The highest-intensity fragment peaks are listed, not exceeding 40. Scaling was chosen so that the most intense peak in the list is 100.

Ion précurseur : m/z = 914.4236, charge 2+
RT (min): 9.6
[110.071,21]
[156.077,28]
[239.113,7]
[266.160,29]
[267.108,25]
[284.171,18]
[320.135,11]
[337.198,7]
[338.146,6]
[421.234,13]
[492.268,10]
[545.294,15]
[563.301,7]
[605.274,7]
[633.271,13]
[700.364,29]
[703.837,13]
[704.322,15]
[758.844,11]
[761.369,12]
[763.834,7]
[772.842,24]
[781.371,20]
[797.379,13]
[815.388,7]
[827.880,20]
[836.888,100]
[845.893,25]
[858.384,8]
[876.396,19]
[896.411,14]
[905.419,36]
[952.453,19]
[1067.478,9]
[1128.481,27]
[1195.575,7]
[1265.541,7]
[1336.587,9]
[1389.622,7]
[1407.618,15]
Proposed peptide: HEATGHKDHDHAAHKH, 99%
Share of listed intensity explained: 88%
Bonds covered: 13 of 15
Order taken from the database: T4-H6
Annotation:
ion	m/z
y1	156.077
y2	284.171
y3	421.234
y4	492.268
y5	563.301
y6	700.364
y7	815.388
y8	952.453
y9	1067.478
y10	1195.575
y14++	781.371
y15++	845.893
b2	267.108
b3	338.146
b6	633.271
b7	761.369
b8	876.396
b10	1128.481
b11	1265.541
b12	1336.587
b13	1407.618
b14++	772.842
b15++	836.888
y2-H2O	266.160
y7-H2O	797.379
b3-H2O	320.135
b8-H2O	858.384
b14-H2O++	763.834
b15-H2O++	827.880
a2	239.113
parent-H2O++	905.419
AHK internal	337.198
imm(H)	110.071

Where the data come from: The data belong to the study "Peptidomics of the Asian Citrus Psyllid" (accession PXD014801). Material from Diaphorina citri was analysed. The experiment did not involve protease digestion of the sample. The mass spectrometer was Orbitrap Fusion Lumos.